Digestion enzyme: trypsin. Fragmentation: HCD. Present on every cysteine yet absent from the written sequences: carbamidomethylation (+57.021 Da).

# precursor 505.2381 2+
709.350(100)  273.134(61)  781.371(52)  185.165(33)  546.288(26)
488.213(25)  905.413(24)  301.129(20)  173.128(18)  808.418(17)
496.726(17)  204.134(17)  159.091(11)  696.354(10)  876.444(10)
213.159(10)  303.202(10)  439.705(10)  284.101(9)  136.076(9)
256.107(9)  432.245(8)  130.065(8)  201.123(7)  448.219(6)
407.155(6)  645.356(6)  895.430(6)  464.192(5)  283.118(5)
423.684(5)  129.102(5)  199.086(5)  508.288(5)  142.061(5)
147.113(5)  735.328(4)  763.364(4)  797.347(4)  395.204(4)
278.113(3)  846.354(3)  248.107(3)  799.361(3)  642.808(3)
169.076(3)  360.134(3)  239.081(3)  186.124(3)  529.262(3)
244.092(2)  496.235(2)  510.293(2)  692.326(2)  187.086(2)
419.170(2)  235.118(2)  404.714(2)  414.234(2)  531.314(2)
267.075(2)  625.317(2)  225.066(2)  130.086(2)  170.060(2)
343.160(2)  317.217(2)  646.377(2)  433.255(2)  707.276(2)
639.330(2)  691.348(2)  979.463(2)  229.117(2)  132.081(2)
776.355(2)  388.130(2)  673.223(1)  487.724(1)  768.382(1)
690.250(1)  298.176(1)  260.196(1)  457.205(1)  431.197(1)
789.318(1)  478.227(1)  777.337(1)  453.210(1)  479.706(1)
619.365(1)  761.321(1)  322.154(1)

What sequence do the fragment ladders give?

The 2+ precursor at m/z 505.2381 corresponds to a neutral mass of 1008.462 Da.

Starting from water plus a proton (19.018), the y series reads from the C-terminus:
y1 147.113: +128.095 = K
y2 204.134: +57.021 = G
y3 303.202: +99.068 = V
y4 432.245: +129.043 = E
y5 546.288: +114.043 = N
y6 709.350: +163.062 = Y
y7 895.430: +186.080 = W
Remainder from the last y ion to MH+: 114.04 = N

b fragments, read from the N-terminus, starting with one proton (1.007):
b2 301.129: +300.122 = a gap (could be H + Y, or N + W, in either order)
b3 464.192: +163.063 = Y
b5 707.276: +243.084 = a gap (could be D + Q, or E + N, or G + W, in either order)
Remaining mass between the last b ion and MH+ - H2O: 284.18 = a gap (could be K + R, in either order)

NWYNEVGK is the matched peptide, and its calculated mass is 1008.466 Da.

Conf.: 99%
Interpreted peaks:
* 129.102 = y1-H2O
* 130.086 = y1-NH3
* 136.076 = imm Y
* 147.113 = y1
* 159.091 = imm W
* 186.124 = y2-H2O
* 201.123 = internal EV-CO
* 204.134 = y2
* 229.117 = internal EV
* 244.092 = internal NE
* 273.134 = a2
* 278.113 = internal YN
* 283.118 = b2-H2O
* 284.101 = b2-NH3
* 301.129 = b2
* 303.202 = y3
* 343.160 = internal NEV
* 407.155 = internal YNE
* 414.234 = y4-H2O
* 432.245 = y4
* 439.705 = y7-NH3^2
* 448.219 = y7^2
* 464.192 = b3
* 496.235 = precursor-H2O^2
* 496.726 = precursor-NH3^2
* 529.262 = y5-NH3
* 546.288 = y5
* 690.250 = b5-NH3
* 692.326 = y6-NH3
* 707.276 = b5
* 709.350 = y6
* 789.318 = b6-NH3
* 895.430 = y7